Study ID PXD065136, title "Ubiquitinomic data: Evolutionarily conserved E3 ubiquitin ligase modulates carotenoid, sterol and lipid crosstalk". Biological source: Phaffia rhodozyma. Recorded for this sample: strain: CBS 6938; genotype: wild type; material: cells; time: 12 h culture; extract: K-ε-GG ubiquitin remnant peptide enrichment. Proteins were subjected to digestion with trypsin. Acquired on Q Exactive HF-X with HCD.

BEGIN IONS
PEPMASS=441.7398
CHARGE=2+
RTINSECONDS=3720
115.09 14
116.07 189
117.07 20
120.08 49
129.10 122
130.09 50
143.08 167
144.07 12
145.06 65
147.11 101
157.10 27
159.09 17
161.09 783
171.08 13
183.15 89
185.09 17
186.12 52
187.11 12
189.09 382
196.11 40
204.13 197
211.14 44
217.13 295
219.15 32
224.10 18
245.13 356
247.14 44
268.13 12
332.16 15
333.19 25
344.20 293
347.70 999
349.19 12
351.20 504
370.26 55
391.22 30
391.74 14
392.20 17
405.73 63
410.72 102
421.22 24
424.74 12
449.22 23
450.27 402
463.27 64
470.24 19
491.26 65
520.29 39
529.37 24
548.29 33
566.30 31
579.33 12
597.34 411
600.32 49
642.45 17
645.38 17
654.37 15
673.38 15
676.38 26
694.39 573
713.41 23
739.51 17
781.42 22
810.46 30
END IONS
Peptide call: TSPFVFGK
P(correct): 0.99
Runners-up: none found
Formula: C43H63N9O11
Matched intensity: 81%
Bond coverage: 7 of 7
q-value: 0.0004
Taxon: Phaffia rhodozyma
Precursor neutral mass: 881.465 Da
Order not fixed by the main ion series: none
Peak annotations: 347.70 y6^2+ | 161.09 a2 | 694.39 y6 | 351.20 y3 | 597.34 y5 | 450.27 y4 | 189.09 b2 | 245.13 internal-PF | 217.13 internal-PF-CO | 344.20 internal-PFV | 204.13 y2 | 129.10 y1-H2O | 147.11 y1 | 491.26 internal-PFVF | 186.12 y2-H2O | 130.09 y1-NH3 | 120.08 immonium F | 247.14 internal-FV | 548.29 internal-PFVFG | 219.15 internal-FV-CO | 391.22 y7^2+ | 157.10 internal-SP-CO | 333.19 y3-H2O | 781.42 y7 | 185.09 internal-SP | 332.16 internal-SPF | 171.08 b2-H2O | 268.13 b3-H2O | 187.11 y2-NH3